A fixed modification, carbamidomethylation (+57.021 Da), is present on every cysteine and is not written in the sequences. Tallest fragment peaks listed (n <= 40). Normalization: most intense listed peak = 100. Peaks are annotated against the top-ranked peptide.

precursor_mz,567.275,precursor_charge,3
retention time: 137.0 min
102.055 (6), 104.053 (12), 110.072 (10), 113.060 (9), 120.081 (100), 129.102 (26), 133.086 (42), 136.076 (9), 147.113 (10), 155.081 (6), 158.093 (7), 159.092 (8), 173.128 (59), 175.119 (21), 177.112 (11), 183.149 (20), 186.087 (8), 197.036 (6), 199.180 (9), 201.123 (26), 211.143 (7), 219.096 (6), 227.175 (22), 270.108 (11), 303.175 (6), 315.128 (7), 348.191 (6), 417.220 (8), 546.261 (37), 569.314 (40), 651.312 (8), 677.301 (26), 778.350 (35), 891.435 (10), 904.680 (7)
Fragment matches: 175.119: y1+; 303.175: y3+; 417.220: y4+; 546.261: y5+; 677.301: y6+; 778.350: y7+; 891.435: y8+; 201.123: b2+; 158.093: y1-NH3+; 173.128: a2+; 186.087: AN internal; 315.128: ANE internal; 102.055: imm E; 104.053: imm M; 120.081: imm F
Best match: SLANEFFLTMENGAR
Est. probability: 99%
Modifications: none
Formula: C74H114N20O24S
Explained intensity: 57%
Residues the ladder does not order: S1-L2, A3-F7, G13-A14

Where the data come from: Proteolytic enzyme: trypsin. Spectra were acquired by HCD fragmentation; the instrument was Q Exactive HF.